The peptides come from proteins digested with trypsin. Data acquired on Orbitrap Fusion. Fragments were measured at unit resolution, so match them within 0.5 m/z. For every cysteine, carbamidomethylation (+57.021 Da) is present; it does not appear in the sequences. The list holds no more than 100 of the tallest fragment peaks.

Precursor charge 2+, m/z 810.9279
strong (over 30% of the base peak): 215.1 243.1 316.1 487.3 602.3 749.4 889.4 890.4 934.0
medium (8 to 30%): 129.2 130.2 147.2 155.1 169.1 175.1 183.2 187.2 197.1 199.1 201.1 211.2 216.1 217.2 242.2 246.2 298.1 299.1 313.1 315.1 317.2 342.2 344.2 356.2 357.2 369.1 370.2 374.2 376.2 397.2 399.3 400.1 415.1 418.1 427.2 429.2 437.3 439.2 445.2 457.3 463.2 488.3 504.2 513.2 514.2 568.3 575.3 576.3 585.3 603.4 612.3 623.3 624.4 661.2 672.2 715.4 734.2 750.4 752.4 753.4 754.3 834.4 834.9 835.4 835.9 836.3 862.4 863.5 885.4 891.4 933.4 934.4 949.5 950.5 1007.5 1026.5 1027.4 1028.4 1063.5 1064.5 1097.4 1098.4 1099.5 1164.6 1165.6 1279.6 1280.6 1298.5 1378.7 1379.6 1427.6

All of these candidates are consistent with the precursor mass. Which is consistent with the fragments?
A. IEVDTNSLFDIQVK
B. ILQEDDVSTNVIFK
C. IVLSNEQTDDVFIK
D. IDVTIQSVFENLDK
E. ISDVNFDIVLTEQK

IEVDTNSLFDIQVK, candidate A.

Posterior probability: 0.99
Peak identities:
y1: 147.2
y2: 246.2
y3: 374.2
y4: 487.3
y5: 602.3
y6: 749.4
y7: 862.4
y8: 949.5
y9: 1063.5
y10: 1164.6
y11: 1279.6
y12: 1378.7
b2: 243.1
b3: 342.2
b4: 457.3
b6: 672.2
y3-H2O: 356.2
y3-NH3: 357.2
y5-NH3: 585.3
b4-H2O: 439.2
a2: 215.1
a4: 429.2
y4 13C: 488.3
y5 13C: 603.4
y6 13C: 750.4
y7 13C: 863.5
y8 13C: 950.5
y9 13C: 1064.5
y10 13C: 1165.6
y11 13C: 1280.6
y12 13C: 1379.6